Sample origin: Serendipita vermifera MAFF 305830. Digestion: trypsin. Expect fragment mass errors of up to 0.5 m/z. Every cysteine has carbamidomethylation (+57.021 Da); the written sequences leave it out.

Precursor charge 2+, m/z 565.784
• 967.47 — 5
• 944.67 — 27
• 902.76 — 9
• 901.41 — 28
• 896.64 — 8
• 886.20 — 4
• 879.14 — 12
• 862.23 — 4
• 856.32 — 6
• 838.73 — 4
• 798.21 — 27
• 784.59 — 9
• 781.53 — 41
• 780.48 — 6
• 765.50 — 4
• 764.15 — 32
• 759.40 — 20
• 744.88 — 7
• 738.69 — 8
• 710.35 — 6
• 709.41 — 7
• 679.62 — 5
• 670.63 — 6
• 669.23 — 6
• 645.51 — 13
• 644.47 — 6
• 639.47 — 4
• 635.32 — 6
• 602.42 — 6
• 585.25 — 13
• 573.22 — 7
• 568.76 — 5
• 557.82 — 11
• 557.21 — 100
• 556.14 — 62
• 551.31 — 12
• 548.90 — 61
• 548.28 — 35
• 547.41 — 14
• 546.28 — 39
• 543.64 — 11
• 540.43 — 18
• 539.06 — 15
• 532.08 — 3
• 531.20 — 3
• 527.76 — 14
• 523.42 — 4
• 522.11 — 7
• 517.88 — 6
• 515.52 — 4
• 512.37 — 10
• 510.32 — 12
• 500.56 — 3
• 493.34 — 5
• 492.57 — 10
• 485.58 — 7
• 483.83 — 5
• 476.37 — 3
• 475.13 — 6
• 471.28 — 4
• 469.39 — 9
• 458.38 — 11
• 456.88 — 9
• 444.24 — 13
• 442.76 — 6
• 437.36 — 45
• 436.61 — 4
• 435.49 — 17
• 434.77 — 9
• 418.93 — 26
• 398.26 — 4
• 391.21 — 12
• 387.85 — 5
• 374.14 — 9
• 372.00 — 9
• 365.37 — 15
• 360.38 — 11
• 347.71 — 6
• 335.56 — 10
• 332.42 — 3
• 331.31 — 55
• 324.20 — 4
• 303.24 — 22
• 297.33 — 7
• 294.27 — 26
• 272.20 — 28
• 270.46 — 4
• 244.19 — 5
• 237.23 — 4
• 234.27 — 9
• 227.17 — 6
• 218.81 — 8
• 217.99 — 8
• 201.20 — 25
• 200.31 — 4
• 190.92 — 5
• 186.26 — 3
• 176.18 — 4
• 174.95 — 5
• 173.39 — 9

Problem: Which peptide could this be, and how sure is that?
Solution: WGQNVAQEAK, very high

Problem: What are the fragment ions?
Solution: 201.20 (y(2)-NH3) | 244.19 (b(2)) | 372.00 (b(3)) | 444.24 (y(8)(2+)) | 475.13 (y(4)) | 546.28 (y(5)) | 547.41 (y(5) 13C) | 557.21 (precursor-H2O(2+)) | 585.25 (b(5)) | 645.51 (y(6)) | 759.40 (y(7)) | 944.67 (y(9)) | 967.47 (b(9)-NH3)

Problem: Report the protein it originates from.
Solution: NTF2 domain-containing protein (M408DRAFT_329659, A0A0C3B950), residues 337 to 346.

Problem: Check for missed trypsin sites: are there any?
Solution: No, none.

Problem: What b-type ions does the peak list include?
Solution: b2, b3 and b5.